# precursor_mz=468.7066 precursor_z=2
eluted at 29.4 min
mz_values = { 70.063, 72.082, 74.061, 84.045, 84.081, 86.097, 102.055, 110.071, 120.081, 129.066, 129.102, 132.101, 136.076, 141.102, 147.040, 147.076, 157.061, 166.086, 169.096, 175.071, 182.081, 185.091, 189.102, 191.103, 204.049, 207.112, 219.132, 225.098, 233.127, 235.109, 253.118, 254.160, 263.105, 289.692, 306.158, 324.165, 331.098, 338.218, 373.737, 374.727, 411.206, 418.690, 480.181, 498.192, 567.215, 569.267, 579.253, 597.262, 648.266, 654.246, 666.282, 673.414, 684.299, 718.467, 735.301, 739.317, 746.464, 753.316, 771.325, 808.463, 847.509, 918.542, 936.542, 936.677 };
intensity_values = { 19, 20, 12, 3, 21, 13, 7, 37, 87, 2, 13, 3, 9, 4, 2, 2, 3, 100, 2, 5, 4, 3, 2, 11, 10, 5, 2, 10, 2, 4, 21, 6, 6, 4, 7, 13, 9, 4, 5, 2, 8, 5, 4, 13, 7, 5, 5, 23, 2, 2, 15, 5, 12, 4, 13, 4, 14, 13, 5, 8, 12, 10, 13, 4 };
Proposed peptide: VSHSGESSF, 0.99
Modified residues: none
Chemical formula: C39H57N11O16
Calculated mass: 935.3985 Da
Precursor mass error: +0.2 ppm
Bond coverage: 4 of 8
Observed mass: 935.399 Da
Order not shown by the fragments: V1-H3, S4-E6
Peak assignments: 166.086 = y1 | 120.081 = imm F | 110.071 = imm H | 597.262 = b6 | 253.118 = y2 | 72.082 = imm V | 666.282 = b7-H2O | 753.316 = b8-H2O | 324.165 = b3 | 684.299 = b7 | 225.098 = internal-SH | 102.055 = imm E | 306.158 = b3-H2O | 771.325 = b8 | 579.253 = b6-H2O | 569.267 = a6 | 175.071 = internal-SS | 235.109 = y2-H2O | 157.061 = internal-SS-H2O | 84.045 = imm E-H2O | 169.096 = b2-H2O | 147.076 = internal-SS-CO

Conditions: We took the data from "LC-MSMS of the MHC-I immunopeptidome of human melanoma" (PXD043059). The sample is from Homo sapiens. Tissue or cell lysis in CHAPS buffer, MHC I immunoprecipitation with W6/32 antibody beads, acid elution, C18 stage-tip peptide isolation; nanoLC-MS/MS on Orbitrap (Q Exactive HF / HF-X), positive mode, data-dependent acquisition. Recorded for this sample: extract: MHC class I immunoprecipitated peptides. Note that the peptides were measured with no protease digestion.